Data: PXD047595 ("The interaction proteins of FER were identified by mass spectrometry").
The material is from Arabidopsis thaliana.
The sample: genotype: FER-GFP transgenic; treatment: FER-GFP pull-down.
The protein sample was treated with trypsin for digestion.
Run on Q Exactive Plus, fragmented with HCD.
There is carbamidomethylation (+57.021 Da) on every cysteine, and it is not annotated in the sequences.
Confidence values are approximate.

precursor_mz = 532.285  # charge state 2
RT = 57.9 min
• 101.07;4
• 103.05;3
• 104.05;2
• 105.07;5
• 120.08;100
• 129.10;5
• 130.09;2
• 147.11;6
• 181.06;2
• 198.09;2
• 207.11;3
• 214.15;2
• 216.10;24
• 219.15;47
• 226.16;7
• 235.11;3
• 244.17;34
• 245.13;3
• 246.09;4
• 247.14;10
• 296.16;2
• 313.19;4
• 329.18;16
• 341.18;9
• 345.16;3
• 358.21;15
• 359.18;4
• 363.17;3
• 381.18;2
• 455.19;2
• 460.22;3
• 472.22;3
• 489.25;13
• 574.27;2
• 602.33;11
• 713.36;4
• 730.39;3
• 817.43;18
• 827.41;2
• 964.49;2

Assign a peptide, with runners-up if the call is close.
* VFSQIMNPK: 0.99

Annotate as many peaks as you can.
101.07 imm Q; 104.05 imm M; 120.08 imm F; 129.10 y_1-18; 130.09 y_1-17; 147.11 y_1; 198.09 int. SQ-18; 207.11 int. FS-28; 216.10 int. SQ; 219.15 a_2; 226.16 y_2-18; 235.11 int. FS; 244.17 y_2; 245.13 int. IM; 246.09 int. MN; 247.14 b_2; 329.18 int. SQI; 341.18 y_3-17; 345.16 int. FSQ-18; 358.21 y_3; 359.18 int. IMN; 363.17 int. FSQ; 460.22 int. SQIM; 472.22 y_4-17; 489.25 y_4; 602.33 y_5; 713.36 y_6-17; 730.39 y_6; 817.43 y_7; 964.49 y_8

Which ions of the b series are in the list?
b2.

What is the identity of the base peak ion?
Assignment for m/z 120.08: imm F, i.e. the immonium ion of phenylalanine.